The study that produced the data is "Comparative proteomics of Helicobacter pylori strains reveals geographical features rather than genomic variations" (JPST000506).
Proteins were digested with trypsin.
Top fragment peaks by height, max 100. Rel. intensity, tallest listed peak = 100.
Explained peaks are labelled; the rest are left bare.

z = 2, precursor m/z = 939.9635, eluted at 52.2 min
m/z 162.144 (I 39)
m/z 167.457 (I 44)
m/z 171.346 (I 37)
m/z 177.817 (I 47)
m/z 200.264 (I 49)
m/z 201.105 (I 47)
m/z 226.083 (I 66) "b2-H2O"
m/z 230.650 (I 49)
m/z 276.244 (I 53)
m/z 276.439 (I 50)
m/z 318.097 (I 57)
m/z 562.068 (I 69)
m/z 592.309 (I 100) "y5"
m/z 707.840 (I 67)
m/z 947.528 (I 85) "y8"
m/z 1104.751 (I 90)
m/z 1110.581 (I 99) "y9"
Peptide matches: {"ENPSNNLYELLTQTSR": "about even"}
Observed mass: 1877.912 Da